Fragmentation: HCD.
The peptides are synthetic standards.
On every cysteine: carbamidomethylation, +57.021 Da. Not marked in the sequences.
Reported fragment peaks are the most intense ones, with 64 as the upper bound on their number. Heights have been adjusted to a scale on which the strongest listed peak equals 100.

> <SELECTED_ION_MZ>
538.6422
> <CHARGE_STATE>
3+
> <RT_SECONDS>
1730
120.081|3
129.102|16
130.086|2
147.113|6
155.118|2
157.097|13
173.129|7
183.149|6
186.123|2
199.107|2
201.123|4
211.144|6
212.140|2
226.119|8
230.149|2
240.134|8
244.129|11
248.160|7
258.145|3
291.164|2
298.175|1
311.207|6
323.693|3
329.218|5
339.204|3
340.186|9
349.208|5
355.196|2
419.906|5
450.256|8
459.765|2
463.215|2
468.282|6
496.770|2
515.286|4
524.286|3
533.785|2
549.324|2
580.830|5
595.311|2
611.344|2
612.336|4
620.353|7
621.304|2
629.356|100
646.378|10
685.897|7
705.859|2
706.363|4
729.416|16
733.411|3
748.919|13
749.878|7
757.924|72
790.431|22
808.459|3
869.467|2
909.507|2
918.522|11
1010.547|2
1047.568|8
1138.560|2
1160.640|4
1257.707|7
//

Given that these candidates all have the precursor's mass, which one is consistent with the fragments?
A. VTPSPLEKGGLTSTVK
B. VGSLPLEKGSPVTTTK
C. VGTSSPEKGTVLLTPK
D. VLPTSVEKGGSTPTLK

B - VGSLPLEKGSPVTTTK. Tally of matched b and y ions: 5 for A, 21 for B, 5 for C and 4 for D.

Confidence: confident, 99%
Interpreted peaks: 147.11 is y1, 248.16 is y2, 349.21 is y3, 450.26 is y4, 549.32 is y5, 646.38 is y6, 323.69 is y6(2+), 733.41 is y7, 790.43 is y8, 918.52 is y9, 459.77 is y9(2+), 1047.57 is y10, 524.29 is y10(2+), 580.83 is y11(2+), 1257.71 is y12, 629.36 is y12(2+), 685.90 is y13(2+), 729.42 is y14(2+), 757.92 is y15(2+), 157.10 is b2, 244.13 is b3, 130.09 is y1-NH3, 230.15 is y2-H2O, 515.29 is y10-H2O(2+), 620.35 is y12-H2O(2+), 748.92 is y15-H2O(2+), 226.12 is b3-H2O, 339.20 is b4-H2O, 129.10 is a2, 173.13 is internal-SL-CO, 183.15 is internal-LP-CO, 186.12 is internal-KG, 201.12 is internal-SL, 211.14 is internal-LP, 240.13 is internal-EK-H2O, 258.15 is internal-EK, 298.18 is internal-SLP, 340.19 is internal-PLE, 355.20 is internal-GSLP, 468.28 is internal-PLEK, 612.34 is internal-PLEKGS